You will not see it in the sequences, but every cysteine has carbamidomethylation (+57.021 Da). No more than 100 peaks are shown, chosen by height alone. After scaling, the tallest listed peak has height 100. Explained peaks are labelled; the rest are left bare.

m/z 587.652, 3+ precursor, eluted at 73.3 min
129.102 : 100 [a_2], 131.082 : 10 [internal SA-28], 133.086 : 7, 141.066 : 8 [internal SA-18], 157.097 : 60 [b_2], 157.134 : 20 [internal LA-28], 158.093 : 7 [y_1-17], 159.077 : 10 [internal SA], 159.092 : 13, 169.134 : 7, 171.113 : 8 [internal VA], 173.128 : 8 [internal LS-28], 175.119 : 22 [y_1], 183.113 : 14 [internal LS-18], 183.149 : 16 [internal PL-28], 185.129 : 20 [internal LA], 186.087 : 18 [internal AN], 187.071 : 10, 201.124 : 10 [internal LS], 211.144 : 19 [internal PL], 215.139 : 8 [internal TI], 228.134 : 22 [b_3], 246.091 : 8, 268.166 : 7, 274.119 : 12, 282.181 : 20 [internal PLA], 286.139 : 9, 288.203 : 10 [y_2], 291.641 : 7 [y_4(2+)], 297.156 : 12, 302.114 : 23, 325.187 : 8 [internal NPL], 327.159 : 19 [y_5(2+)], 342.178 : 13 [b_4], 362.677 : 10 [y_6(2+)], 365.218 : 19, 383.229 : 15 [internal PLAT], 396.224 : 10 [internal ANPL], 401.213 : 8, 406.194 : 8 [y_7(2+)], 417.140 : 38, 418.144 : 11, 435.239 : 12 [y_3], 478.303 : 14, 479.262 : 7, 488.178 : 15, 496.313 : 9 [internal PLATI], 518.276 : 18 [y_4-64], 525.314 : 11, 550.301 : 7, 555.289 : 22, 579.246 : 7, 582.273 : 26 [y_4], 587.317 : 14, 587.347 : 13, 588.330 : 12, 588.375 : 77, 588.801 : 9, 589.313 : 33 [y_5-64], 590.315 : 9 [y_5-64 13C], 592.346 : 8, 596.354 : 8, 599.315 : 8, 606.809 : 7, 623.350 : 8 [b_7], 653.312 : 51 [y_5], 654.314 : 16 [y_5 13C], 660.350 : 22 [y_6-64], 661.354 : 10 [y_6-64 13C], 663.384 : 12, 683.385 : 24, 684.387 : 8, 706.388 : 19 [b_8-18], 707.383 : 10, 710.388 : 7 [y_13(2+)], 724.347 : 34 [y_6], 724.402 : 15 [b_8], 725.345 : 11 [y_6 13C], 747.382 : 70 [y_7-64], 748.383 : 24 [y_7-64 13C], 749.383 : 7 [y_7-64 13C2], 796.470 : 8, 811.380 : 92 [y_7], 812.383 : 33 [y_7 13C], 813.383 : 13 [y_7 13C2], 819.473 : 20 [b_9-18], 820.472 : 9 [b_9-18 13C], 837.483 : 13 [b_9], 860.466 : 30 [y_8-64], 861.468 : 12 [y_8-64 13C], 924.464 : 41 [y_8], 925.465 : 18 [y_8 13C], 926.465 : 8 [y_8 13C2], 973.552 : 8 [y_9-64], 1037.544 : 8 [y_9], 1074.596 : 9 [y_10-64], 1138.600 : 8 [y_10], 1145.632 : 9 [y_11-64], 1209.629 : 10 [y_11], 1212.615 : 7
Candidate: GVANPLATILSAAM[Oxidation]M[Oxidation]LR, 99%
Formula: C75H133N21O23S2
Cleavages seen: 14 of 16
Protein's organism: Cupriavidus necator
Observed mass: 1759.934 Da

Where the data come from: Organism(s): Cupriavidus necator H16. Proteins were digested with trypsin. Instrument: Q Exactive HF; fragmentation: HCD.